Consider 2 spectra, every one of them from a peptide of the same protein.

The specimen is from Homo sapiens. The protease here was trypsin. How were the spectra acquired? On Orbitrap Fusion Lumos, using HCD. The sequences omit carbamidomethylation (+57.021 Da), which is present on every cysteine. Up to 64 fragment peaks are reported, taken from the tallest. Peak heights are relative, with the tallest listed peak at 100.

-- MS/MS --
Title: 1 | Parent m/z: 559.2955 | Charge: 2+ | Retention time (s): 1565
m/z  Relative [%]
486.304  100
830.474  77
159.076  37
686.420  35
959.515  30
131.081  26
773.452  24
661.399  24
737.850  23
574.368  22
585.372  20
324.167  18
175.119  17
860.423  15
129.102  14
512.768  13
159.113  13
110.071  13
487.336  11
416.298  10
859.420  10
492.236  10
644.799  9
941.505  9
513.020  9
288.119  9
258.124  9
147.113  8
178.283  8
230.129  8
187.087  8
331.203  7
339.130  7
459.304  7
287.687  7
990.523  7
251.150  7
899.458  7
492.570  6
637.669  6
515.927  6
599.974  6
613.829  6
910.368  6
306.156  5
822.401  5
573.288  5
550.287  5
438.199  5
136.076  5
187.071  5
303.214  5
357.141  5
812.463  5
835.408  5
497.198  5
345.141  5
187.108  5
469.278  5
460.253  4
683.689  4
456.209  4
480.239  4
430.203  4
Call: SAEGSTVPLTR
Confidence: high
Lower-ranked matches: -
Explained peaks: {"y1": 175.119, "y4": 486.304, "y5": 585.372, "y6": 686.420, "y7": 773.452, "y8": 830.474, "y9": 959.515, "b2": 159.076, "b3": 288.119, "b4": 345.141, "y4-NH3": 469.278, "y8-H2O": 812.463, "y9-H2O": 941.505, "a2": 131.081, "prec-H2O^2": 550.287, "internal EG": 187.071}

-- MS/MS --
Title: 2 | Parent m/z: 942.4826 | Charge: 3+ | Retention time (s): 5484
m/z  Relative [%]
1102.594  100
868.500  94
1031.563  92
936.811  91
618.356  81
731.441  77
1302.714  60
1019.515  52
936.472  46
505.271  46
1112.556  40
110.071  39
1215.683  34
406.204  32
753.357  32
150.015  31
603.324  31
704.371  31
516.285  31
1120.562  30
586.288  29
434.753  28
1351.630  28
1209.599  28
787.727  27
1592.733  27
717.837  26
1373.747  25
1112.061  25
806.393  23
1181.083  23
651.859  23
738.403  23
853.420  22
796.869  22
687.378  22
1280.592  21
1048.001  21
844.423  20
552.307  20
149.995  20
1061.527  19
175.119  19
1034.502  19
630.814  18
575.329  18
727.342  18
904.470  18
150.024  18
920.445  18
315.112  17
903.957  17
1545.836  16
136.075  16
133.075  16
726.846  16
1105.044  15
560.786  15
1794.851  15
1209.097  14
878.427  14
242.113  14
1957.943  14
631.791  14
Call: (pyro)-QALLGHTDTVTCATASLAYHIIVSGSR
Confidence: high
Lower-ranked matches: -
Explained peaks: {"y1": 175.119, "y4": 406.204, "y5": 505.271, "y6": 618.356, "y7": 731.441, "y8": 868.500, "y8^2": 434.753, "y9": 1031.563, "y9^2": 516.285, "y10": 1102.594, "y11": 1215.683, "y12": 1302.714, "y12^2": 651.859, "y13": 1373.747, "y13^2": 687.378, "y15": 1545.836, "y17^2": 903.957, "y20^2": 1061.527, "y21^2": 1112.061, "y23^2": 1209.097, "b6": 603.324, "b7": 704.371, "b9": 920.445, "b10": 1019.515, "b11": 1120.562, "b11^2": 560.786, "b12": 1280.592, "b13": 1351.630, "b14^2": 726.846, "b18": 1794.851, "b19": 1957.943, "b20^2": 1048.001, "b12-H2O^2": 631.791, "b14-H2O^2": 717.837, "b15-H2O^2": 753.357, "b16-H2O": 1592.733, "b16-H2O^2": 796.869, "b17-H2O^2": 853.420, "a6": 575.329, "prec-H2O^3": 936.472, "prec-NH3^3": 936.811, "immonium H": 110.071, "immonium Y": 136.075, "b14^2 13C": 727.342, "y21^2 13C": 1112.556, "y23^2 13C": 1209.599}

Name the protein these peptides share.
WD repeat and FYVE domain-containing protein 3 (WDFY3, Q8IZQ1).